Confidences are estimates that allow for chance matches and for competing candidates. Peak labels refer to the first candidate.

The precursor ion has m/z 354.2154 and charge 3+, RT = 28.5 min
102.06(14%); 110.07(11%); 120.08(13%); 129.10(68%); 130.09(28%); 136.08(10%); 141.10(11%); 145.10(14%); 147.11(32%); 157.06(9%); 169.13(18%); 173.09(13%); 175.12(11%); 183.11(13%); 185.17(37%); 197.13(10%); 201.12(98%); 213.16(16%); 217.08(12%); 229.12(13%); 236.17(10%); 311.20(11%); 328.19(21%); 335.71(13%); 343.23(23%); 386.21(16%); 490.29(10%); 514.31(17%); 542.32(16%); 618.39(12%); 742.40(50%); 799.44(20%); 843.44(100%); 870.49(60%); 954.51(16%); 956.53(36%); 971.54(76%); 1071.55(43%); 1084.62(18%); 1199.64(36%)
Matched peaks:
147.11	y1
490.29	y4
618.39	y5
129.10	y1-H2O
130.09	y1-NH3
197.13	b2-H2O
102.06	imm E
Match: ITDIKITEK (prob. 90%)
Molecular formula: C47H85N11O16; Calculated mass: 1059.6176 Da; Bond coverage: 3 of 8; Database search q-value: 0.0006; Protein: DNA topoisomerase 1 (topA, A0AAE6ISX4)
Looks chimeric with: VLDITAERPNRK (4+, m/z 353.71): b2 213.16, b3 328.19, y4 514.31, b5 542.32, b7 742.40, y7 870.49, y8 971.54, y9 1084.62, y10 1199.64

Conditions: Recorded for this sample: material: cell pellet. The protease used was trypsin. The spectra were recorded on Q Exactive.